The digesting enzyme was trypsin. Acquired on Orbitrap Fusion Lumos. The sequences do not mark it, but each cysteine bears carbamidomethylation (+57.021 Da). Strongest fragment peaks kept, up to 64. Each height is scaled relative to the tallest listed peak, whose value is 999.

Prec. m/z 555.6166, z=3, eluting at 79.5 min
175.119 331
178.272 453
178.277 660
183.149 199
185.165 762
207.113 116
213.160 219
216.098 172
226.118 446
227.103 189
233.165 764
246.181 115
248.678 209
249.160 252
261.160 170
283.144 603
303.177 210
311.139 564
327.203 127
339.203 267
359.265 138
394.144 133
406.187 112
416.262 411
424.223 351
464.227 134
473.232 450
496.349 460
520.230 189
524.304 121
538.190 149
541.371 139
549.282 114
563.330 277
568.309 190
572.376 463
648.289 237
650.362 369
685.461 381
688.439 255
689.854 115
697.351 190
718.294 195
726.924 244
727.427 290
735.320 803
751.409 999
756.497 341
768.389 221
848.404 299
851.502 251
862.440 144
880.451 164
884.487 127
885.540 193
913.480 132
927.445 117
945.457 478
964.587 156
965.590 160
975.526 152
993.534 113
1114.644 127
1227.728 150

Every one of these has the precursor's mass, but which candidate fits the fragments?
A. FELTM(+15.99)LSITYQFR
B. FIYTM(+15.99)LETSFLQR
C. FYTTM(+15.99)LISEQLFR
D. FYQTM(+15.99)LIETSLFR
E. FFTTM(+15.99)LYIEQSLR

Answer B: FIYTM(+15.99)LETSFLQR.

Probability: 0.99
Fragment assignments: 175.119 [y1], 303.177 [y2], 416.262 [y3], 563.330 [y4], 650.362 [y5], 751.409 [y6], 880.451 [y7], 993.534 [y8], 261.160 [b2], 424.223 [b3], 862.440 [y7-H2O], 975.526 [y8-H2O], 233.165 [a2]